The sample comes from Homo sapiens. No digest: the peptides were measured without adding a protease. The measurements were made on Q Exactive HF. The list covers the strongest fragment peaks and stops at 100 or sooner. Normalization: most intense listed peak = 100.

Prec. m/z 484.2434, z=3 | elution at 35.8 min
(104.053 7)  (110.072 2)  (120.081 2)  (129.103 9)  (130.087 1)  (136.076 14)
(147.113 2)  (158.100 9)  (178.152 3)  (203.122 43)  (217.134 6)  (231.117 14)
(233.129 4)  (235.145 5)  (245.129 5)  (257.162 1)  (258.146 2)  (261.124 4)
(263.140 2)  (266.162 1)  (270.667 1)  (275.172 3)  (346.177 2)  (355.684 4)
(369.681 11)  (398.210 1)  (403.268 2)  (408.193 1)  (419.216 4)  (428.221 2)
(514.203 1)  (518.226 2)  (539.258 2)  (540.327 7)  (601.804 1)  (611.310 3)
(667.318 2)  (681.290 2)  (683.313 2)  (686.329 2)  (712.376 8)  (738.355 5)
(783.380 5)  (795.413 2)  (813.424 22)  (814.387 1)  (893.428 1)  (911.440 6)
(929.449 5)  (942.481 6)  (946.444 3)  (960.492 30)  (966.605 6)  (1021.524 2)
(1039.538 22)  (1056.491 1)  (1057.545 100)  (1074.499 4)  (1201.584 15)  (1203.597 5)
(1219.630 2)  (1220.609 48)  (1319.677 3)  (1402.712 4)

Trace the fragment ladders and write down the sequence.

Converting the precursor at m/z 484.2434 (3+) to neutral mass gives 1449.708 Da.

The y series is read from the C-terminus and starts from water plus a proton (19.018):
y1 147.113: +128.095 = K
y2 275.172: +128.059 = Q
y3 403.268: +128.096 = K
y4 540.327: +137.059 = H
y6 712.376: +172.049 = a gap that fits D + G (order open)
y7 813.424: +101.048 = T
y8 960.492: +147.068 = F
y9 1057.545: +97.053 = P
y10 1220.609: +163.064 = Y
y11 1319.677: +99.068 = V
From: last y ion; to: whole peptide (MH+); difference: 131.04 = M

The steps fix MVYPFT<gap 172.049>HKQK, where a mass stands for residues that they leave open.

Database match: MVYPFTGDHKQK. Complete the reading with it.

GD accounts for the 172.049 gap (calc. 172.048).
The peptide's calculated mass is 1449.707 Da.

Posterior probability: 0.99
Interpreted peaks: 104.053 immonium M | 110.072 immonium H | 120.081 immonium F | 129.103 y1-H2O | 130.087 y1-NH3 | 136.076 immonium Y | 147.113 y1 | 203.122 a2 | 217.134 int. PF-CO | 231.117 b2 | 233.129 int. YP-CO | 235.145 int. VY-CO | 245.129 int. PF | 257.162 y2-H2O | 258.146 y2-NH3 | 261.124 int. YP | 263.140 int. VY | 266.162 int. HK | 270.667 y4^2 | 275.172 y2 | 346.177 int. PFT | 398.210 y7-H2O^2 | 403.268 y3 | 408.193 int. YPF | 518.226 int. PFTGD | 540.327 y4 | 601.804 y10-H2O^2 | 712.376 y6 | 795.413 y7-H2O | 813.424 y7 | 942.481 y8-H2O | 960.492 y8 | 1039.538 y9-H2O | 1057.545 y9 | 1220.609 y10 | 1319.677 y11